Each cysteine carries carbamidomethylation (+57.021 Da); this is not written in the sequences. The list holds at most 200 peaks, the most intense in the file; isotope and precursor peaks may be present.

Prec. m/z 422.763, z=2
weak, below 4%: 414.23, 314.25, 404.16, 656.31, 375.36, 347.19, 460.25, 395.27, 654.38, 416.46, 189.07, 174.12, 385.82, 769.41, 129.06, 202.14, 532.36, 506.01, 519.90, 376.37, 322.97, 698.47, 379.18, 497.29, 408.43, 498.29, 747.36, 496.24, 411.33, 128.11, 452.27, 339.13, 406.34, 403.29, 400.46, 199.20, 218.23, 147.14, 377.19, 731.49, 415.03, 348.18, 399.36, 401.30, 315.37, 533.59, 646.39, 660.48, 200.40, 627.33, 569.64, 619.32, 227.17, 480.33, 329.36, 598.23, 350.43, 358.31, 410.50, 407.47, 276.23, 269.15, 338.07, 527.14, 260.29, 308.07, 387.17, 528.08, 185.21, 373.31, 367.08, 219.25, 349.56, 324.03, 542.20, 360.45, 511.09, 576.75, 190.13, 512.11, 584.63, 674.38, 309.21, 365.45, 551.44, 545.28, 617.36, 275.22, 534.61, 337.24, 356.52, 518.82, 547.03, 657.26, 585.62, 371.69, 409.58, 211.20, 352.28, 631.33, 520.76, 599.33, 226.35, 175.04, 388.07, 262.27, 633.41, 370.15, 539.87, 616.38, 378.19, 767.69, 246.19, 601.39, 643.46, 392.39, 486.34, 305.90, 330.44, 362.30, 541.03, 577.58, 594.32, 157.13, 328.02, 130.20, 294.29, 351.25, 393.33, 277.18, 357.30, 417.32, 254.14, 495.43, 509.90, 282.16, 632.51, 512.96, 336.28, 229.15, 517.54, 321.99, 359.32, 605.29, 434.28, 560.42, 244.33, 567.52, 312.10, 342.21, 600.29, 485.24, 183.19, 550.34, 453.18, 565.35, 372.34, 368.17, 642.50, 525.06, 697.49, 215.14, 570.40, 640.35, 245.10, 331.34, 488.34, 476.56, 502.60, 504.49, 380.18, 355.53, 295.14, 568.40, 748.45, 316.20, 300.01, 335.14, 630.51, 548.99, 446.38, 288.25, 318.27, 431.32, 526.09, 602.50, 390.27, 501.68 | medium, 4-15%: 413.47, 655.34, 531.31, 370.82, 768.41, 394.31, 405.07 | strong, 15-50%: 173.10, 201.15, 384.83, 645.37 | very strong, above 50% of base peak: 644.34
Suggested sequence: TVLALAEK
Match confidence: confident
Chemical formula: C38H69N9O12
Matched intensity: 50%
Bond coverage: 4 of 7
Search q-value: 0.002
Observed mass: 843.511 Da
Peptide ends: one end was not made by the enzyme
Fragment matches: a2+ = 173.10; b2+ = 201.15; b3+ = 314.25; y3+ = 347.19; precursor-H2O++ = 413.47; y4+ = 460.25; y5+ = 531.31; y5+ isotope = 532.36; y6+ = 644.34; y6+ isotope = 645.37

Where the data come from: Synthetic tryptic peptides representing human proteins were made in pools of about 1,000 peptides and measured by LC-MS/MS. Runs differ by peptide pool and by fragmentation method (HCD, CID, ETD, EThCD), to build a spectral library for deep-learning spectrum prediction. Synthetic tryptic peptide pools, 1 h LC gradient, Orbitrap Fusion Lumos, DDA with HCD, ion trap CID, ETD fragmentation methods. Sample conditions: run type: standard; material: synthetic tryptic peptide pool. Dissociation method: CID. MS2 resolution: low (0.5 m/z tolerance). The peptides are synthetic standards.